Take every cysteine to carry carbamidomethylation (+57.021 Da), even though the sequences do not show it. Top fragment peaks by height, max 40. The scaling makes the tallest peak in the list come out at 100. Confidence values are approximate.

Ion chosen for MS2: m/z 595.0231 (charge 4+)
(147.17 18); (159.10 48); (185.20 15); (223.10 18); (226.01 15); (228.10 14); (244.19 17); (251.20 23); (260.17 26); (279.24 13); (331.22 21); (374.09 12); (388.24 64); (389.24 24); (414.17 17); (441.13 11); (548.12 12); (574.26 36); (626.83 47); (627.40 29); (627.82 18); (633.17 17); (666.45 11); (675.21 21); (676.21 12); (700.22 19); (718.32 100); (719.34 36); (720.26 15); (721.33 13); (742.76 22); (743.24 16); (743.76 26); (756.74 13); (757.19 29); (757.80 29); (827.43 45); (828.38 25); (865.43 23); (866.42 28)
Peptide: GTDKCACSSREPYFGSWGALK
Match probability: 0.99
Other possibilities: none
Theoretical neutral mass: 2376.0627 Da
Precursor mass error: +0.2 ppm
Cleavages seen: 10 of 20
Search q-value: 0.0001
Protein: Inhibitor of carbonic anhydrase (Inhca, Q9DBD0)
Location: 192-212
Taxon: Mus musculus
Observed mass: 2376.063 Da
Residues whose order the peaks leave open: G1-A6, C7-E11, G15-S16
Annotated peaks: y(1) 147.17, y(2) 260.17, y(3) 331.22, y(4) 388.24, y(5) 574.26, y(7) 718.32, y(8) 865.43, b(6) 633.17, b(11)^2 626.83, b(12)^2 675.21, b(13)^2 756.74, b(12)-H2O^2 666.45, y(7) isotope 719.34

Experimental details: Derived from Mus musculus. Digestion was done with trypsin. Fragment masses are of low resolution, good to about 0.5 m/z.